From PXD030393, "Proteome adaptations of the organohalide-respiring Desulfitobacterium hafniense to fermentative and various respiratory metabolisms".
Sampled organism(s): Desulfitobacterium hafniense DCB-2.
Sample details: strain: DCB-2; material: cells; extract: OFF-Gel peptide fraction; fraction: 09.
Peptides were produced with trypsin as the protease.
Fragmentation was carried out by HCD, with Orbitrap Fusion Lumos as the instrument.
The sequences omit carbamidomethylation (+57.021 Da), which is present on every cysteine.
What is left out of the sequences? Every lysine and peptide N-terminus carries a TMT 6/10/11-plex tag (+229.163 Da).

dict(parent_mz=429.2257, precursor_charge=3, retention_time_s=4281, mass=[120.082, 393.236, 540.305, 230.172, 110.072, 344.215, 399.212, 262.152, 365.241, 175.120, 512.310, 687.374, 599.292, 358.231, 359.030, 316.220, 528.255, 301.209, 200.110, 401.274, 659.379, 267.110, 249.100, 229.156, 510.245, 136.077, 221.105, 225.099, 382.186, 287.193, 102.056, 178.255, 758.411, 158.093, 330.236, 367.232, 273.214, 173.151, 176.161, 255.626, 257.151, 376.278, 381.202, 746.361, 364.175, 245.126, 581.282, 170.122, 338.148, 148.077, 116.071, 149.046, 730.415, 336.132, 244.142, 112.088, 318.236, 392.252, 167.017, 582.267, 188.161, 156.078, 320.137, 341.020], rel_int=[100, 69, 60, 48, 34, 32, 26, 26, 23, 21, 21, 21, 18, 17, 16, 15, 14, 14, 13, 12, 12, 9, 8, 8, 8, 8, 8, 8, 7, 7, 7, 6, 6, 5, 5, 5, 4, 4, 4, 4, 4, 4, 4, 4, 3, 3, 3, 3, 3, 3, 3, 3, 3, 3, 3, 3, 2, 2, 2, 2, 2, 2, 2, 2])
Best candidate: YFFAEHSR
Estimated probability: 99%
Alternatives: none
Elemental formula: C58[13C]4H85N14[15N]O15
Calculated monoisotopic mass: 1284.6454 Da
Intensity explained: 75%
Protein's organism: Desulfitobacterium hafniense
Observed mass: 1284.655 Da
Stretches of unproven order: none
Fragment annotation: 175.120: y1, 262.152: y2, 399.212: y3, 200.110: y3^2, 528.255: y4, 599.292: y5, 746.361: y6, 393.236: b1, 540.305: b2, 687.374: b3, 758.411: b4, 158.093: y1-17, 244.142: y2-18, 245.126: y2-17, 381.202: y3-18, 382.186: y3-17, 510.245: y4-18, 255.626: y4-18^2, 581.282: y5-18, 582.267: y5-17, 365.241: a1, 512.310: a2, 659.379: a3, 730.415: a4, 225.099: internal-HS, 249.100: internal-EH-18, 267.110: internal-EH, 320.137: internal-AEH-18, 338.148: internal-AEH, 102.056: E immonium, 110.072: H immonium, 112.088: R-17 immonium, 120.082: F immonium, 136.077: Y immonium, 230.172: whole tag